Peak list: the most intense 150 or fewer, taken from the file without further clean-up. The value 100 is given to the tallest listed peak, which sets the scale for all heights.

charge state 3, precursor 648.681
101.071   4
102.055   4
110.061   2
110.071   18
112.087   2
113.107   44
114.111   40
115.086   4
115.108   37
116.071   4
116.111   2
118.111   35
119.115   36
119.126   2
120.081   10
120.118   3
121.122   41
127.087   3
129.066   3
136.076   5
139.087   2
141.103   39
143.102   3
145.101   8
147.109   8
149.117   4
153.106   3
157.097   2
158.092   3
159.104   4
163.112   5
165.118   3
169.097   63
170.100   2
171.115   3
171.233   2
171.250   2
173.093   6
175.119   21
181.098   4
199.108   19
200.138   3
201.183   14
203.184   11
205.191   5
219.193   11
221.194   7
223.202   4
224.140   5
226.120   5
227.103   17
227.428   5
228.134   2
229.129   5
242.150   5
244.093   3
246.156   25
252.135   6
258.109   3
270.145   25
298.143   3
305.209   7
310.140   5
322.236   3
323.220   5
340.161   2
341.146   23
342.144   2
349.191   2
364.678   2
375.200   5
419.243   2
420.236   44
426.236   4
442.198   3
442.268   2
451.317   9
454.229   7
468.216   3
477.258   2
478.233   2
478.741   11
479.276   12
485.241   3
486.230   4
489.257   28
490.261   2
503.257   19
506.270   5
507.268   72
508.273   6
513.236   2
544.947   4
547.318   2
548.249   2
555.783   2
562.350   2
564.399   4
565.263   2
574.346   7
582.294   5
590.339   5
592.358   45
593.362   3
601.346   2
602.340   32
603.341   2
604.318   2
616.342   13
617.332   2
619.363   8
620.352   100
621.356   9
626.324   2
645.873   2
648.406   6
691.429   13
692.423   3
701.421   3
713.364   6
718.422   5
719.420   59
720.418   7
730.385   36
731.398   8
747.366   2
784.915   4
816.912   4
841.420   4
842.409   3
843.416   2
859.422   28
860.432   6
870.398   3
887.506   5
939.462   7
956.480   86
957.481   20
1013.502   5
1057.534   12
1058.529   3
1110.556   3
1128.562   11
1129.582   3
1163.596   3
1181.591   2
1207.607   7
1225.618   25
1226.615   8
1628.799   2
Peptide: (itraq8)-DSLVPATPENIQEAR
Confidence: 99%
Calculated mass: 1943.0267 Da; Explained intensity: 80%; Bonds covered: 14 of 14; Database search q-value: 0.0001; Measured neutral mass: 1943.021 Da
Fragment assignments: b3+ (620.352) | y8+ (956.480) | b2+ (507.268) | internal PA (169.097) | b4+ (719.420) | a3+ (592.358) | reporter (113.107) | b1+ (420.236) | reporter (121.122) | reporter (114.111) | internal PA-CO (141.103) | reporter (115.108) | y6+ (730.385) | reporter (119.115) | reporter (118.111) | b3-H2O+ (602.340) | y7+ (859.422) | b2-H2O+ (489.257) | y2+ (246.156) | y11+ (1225.618) | internal PAT (270.145) | internal PEN (341.146) | y1+ (175.119) | y8+ iso1 (957.481) | internal TP (199.108) | y4+ (503.257) | internal PE (227.103) | y5+ (616.342) | a4+ (691.429) | a2+ (479.276) | y9+ (1057.534) | y10+ (1128.562) | y8++ (478.741) | b3+ iso1 (621.356) | y11+ iso1 (1226.615) | internal PENI (454.229) | y8-NH3+ (939.462) | y11-H2O+ (1207.607) | b4+ iso1 (720.418) | y6-NH3+ (713.364) | internal AT (173.093) | y7+ iso1 (860.432) | y4++ (252.135) | b2+ iso1 (508.273) | y2-NH3+ (229.129) | internal IQ (242.150) | y3+ (375.200) | b6+ (887.506) | y7-H2O+ (841.420) | y4-NH3+ (486.230) | internal TP-H2O (181.098) | immonium E (102.055) | immonium Q (101.071) | a3+ iso1 (593.362) | y7-NH3+ (842.409) | y1-NH3+ (158.092) | y4-H2O+ (485.241) | internal NI-CO (200.138) | y10-H2O+ (1110.556) | internal EN (244.093) | y9+ iso1 (1058.529) | internal QE (258.109) | reporter (120.118) | internal TP-CO (171.115) | b4-H2O+ (701.421) | b3-H2O+ iso1 (603.341) | internal PA iso1 (170.100) | y11-H2O++ (604.318) | y7-NH3+ iso1 (843.416) | reporter (116.111) | internal NI (228.134) | b2-H2O+ iso1 (490.261) | y10-H2O++ (555.783) | immonium R-NH3 (112.087)

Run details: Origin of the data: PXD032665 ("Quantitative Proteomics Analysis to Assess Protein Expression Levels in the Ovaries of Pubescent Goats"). Species sampled: Capra hircus. The sample: strain: Anhui white goat; material: ovary; itraq mix: prepubertal and pubertal ovaries. Peptides were generated by digestion with trypsin. The spectra were recorded on Q Exactive HF.